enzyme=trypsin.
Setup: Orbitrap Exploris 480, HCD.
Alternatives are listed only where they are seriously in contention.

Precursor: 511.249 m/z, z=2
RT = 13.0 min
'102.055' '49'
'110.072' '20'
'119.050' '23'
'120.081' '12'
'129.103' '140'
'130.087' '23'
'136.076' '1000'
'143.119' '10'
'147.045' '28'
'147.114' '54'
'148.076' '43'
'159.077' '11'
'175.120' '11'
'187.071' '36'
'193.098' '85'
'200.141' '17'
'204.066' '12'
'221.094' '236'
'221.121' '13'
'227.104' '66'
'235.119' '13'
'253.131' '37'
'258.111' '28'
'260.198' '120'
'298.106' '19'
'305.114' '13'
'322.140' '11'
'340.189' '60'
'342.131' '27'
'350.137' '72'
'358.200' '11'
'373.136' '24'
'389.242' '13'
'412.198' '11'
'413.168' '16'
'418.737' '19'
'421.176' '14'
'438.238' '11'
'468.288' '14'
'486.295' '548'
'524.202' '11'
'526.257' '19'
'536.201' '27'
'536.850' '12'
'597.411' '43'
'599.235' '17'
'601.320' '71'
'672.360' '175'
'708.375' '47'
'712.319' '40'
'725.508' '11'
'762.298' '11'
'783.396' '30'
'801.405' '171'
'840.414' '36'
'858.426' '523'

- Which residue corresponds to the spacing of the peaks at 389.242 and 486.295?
  A residue mass of 97.053, that of proline (P), matches the observed gap of 97.053.

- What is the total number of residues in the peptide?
  It contains 9 residues.

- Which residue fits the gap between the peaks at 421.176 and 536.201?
  The difference is 115.025, which corresponds to aspartate (D), residue mass 115.027.

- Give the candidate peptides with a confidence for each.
  - YGEADPELK - 99%

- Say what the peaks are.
  102.055 (imm E), 129.103 (y1-H2O), 130.087 (y1-NH3), 136.076 (imm Y), 147.114 (y1), 159.077 (internal GE-CO), 187.071 (internal GE), 193.098 (a2), 221.094 (b2), 227.104 (internal PE), 258.111 (internal GEA), 260.198 (y2), 322.140 (a3), 340.189 (internal PEL), 342.131 (internal DPE), 350.137 (b3), 373.136 (internal GEAD), 389.242 (y3), 413.168 (internal EADP), 421.176 (b4), 468.288 (y4-H2O), 486.295 (y4), 536.201 (b5), 601.320 (y5), 672.360 (y6), 762.298 (b7), 783.396 (y7-H2O), 801.405 (y7), 840.414 (y8-H2O), 858.426 (y8)

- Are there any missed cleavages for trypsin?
  Zero.

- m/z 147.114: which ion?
  m/z 147.114 corresponds to y1, i.e. the last residue (K), charge 1+.

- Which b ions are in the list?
  b2, b3, b4, b5 and b7.

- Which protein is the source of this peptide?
  DUF465 domain-containing protein (C3Y92_10465, A0A4P6HLP8, Solidesulfovibrio carbinolicus), residues 12 to 20.